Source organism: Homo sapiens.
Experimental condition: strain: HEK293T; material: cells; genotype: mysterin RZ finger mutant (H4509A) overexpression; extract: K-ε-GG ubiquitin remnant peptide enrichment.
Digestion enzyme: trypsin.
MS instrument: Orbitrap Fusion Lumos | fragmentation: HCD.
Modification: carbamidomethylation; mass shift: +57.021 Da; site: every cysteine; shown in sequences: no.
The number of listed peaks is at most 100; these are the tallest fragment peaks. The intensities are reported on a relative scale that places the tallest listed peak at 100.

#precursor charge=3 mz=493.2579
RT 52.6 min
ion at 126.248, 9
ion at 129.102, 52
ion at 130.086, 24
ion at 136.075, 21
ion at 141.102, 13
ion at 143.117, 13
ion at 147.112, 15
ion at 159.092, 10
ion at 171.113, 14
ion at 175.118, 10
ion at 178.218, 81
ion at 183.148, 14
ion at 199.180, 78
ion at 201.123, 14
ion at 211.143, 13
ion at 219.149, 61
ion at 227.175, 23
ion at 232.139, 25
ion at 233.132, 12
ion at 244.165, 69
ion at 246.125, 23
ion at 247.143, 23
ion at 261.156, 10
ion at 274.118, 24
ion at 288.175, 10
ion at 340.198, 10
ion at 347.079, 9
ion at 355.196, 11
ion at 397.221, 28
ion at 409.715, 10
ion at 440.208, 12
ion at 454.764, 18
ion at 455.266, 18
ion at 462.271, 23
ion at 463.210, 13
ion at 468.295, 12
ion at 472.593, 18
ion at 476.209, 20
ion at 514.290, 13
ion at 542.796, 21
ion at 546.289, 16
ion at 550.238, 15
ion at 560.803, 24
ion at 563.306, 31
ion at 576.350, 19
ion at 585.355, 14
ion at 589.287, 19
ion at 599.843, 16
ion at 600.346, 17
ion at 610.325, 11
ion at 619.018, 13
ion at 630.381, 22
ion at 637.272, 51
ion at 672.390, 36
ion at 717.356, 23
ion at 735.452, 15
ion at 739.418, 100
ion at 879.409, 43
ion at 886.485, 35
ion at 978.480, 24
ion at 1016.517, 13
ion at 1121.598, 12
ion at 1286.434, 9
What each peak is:
y1+ +R 175.118
y4+ +GCA 463.210
y5+ +S 550.238
y6+ +S 637.272
y7+ +K[GG] 879.409
y7++ 440.208
y8+ +V 978.480
b2+ +LL 227.175
a2+ 199.180
imm W 159.092
Best candidate: LLSWVK[GG]SSGCAR 0.99
Chemical formula: C63H104N20O19S
Calculated monoisotopic mass: 1476.7507 Da
Precursor mass error: +0.8 ppm
Backbone bonds with an ion: 7 of 11
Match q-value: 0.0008
From protein: Proteasome assembly chaperone 2 (PSMG2, Q969U7)
Protein's organism: Homo sapiens
Order not fixed by the main ion series: S3-W4, G9-A11